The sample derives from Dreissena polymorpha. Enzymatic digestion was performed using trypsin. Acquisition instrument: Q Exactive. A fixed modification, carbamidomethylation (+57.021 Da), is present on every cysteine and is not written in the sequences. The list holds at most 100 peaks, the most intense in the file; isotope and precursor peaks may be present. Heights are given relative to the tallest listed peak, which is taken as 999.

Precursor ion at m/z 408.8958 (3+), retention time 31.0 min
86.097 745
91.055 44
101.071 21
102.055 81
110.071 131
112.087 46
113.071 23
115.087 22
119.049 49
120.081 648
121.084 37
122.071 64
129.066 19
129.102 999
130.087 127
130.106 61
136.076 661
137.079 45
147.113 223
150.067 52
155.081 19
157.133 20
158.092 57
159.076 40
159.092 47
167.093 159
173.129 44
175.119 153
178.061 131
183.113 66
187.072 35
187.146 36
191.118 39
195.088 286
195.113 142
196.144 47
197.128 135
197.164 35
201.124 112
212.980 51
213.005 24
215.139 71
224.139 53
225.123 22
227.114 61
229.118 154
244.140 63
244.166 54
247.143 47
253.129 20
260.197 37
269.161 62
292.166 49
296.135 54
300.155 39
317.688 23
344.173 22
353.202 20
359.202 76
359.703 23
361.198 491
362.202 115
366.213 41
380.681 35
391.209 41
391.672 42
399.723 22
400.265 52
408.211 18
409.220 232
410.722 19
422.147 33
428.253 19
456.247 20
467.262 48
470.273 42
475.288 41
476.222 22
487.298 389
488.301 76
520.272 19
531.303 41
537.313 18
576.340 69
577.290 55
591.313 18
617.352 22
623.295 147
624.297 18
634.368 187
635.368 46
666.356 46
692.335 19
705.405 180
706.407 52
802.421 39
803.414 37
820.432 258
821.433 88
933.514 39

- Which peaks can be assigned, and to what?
  y1 +K 147.113; y2 +P 244.166; y3 +R 400.265; y4 +S 487.298; y5 +F 634.368; y5^2 317.688; y6 +A 705.405; y6^2 353.202; y7 +D 820.432; y7^2 410.722; y8 +I 933.514; y8^2 467.262; y9^2 +K 531.303; b2 +YK 292.166; b4 +ID 520.272; b5 +A 591.313; y1-18 129.102; y1-17 130.087; y4-17 470.273; y7-18 802.421; y7-17 803.414; DA-28 internal 159.076; DA internal 187.072; ID-28 internal 201.124; ID internal 229.118; SR internal 244.140; IDA internal 300.155; FSR internal 391.209; KIDA internal 428.253; imm. L/I 86.097; imm. R-17 112.087; imm. F 120.081; imm. Y 136.076; imm. F isotope 121.084; y1-18 isotope 130.106; imm. Y isotope 137.079; y4 isotope 488.301; y5 isotope 635.368; y6 isotope 706.407; y7 isotope 821.433

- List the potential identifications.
  YKIDAFSRPK
Probability correct: 0.99
Alternative assignments: none

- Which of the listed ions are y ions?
  y1, y2, y3, y4, y5, y6, y7, y8 and y9.

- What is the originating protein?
  Uncharacterized protein (DPMN_113168, A0A9D4KHY8), residues 254 to 263.